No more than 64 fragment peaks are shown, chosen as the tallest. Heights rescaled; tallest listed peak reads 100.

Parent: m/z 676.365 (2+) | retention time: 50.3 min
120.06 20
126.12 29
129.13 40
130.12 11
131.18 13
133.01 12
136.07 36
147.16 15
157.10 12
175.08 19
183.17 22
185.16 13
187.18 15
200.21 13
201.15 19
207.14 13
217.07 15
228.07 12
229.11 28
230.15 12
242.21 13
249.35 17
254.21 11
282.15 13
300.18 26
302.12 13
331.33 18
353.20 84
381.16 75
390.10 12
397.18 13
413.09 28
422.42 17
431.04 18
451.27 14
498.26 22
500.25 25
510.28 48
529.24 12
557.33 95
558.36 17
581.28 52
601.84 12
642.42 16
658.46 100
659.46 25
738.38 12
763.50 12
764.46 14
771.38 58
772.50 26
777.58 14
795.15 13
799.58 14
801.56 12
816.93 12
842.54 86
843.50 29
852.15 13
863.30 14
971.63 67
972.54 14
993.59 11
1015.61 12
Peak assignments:
175.08  y1
500.25  y4
557.33  y5
658.46  y6
771.38  y7
842.54  y8
971.63  y9
282.15  b3
381.16  b4
510.28  b5
581.28  b6
157.10  y1-H2O
254.21  a3
353.20  a4
558.36  y5 iso1
659.46  y6 iso1
772.50  y7 iso1
843.50  y8 iso1
972.54  y9 iso1
Leading candidate: [-17.0265]-QGLVEALTGPVER (0.99)
Explained intensity: 54%
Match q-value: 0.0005
Source protein: DUF2520 domain-containing protein (Ccel_1788, B8I2Z5)
Protein positions: 218-230
Taxon: Ruminiclostridium cellulolyticum
Precursor neutral mass: 1350.715 Da
Order not fixed by the main ion series: Q1-L3, P10-E12

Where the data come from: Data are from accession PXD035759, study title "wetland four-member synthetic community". Experimental condition: organism: Ruminiclostridium cellulolyticum + Desulfovibrio vulgaris + Methanospirillum hungatei + Methanosaeta concilii; strain: H10 + Hildenborough + JF-1 + GP6; material: cells (quad-culture cell pellet); medium: modified VM medium with 10 g/L cellulose. Enzyme used for proteolysis: trypsin. Acquired on LTQ Orbitrap Elite with HCD. Fragment masses are of low resolution, good to about 0.5 m/z.